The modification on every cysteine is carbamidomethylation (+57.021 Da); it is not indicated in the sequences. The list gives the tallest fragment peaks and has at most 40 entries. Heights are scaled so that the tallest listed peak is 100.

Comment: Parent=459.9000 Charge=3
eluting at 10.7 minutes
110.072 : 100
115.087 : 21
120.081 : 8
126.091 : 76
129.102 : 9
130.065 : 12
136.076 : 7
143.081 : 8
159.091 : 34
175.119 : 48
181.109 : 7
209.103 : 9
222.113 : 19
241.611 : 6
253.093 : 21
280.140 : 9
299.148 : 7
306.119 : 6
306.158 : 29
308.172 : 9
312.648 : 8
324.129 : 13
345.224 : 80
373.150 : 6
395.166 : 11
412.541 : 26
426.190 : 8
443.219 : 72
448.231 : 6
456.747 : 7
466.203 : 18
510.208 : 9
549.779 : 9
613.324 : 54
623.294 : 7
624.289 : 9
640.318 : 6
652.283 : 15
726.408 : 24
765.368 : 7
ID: AAHDAWLK[Acetyl]HMR
Probability: 0.99
Mods: acetylation on K8
Chemical formula: C61H92N20O15S
Calculated monoisotopic mass: 1376.6772 Da
Error: +0.7 ppm
Explained intensity: 81%
Cleavages seen: 9 of 10
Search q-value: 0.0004
Protein match: Globin (SCO2671, Q9L250)
Species: Streptomyces coelicolor
Precursor neutral mass: 1376.678 Da
Order taken from the database: none
Fragment assignments:
175.119	y1
306.158	y2
443.219	y3
222.113	y3 2+
613.324	y4
726.408	y5
456.747	y6 2+
549.779	y8 2+
412.541	y9 3+
143.081	b2
280.140	b3
395.166	b4
466.203	b5
652.283	b6
765.368	b7
426.190	y3-NH3
448.231	y6-NH3 2+
115.087	a2
624.289	a6
181.109	internal AH-CO
209.103	internal AH
253.093	internal HD
308.172	internal K[Acetyl]H
324.129	internal AHD
373.150	internal DAW
510.208	internal HDAW
110.072	imm(H)
126.091	imm(K(ac)-NH3)
159.091	imm(W)

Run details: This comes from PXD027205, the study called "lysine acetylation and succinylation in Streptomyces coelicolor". Species: Streptomyces coelicolor. The study maps lysine acetylation and succinylation in Streptomyces coelicolor and tests how deleting the sirtuin-type deacylases CobB1 and CobB2 changes them. Wild type was profiled for the acetylome, and wild type, ∆SccobB1 and ∆SccobB2 were quantified in three biological replicates after antibody enrichment of acetylated or succinylated peptides. Recorded for this sample: strain: M145; material: mycelium cells; medium: TSB with 50 mM glucose; time: log phase, 2 days. The peptides result from digestion with trypsin. MS instrument: Q Exactive HF-X | fragmentation: HCD.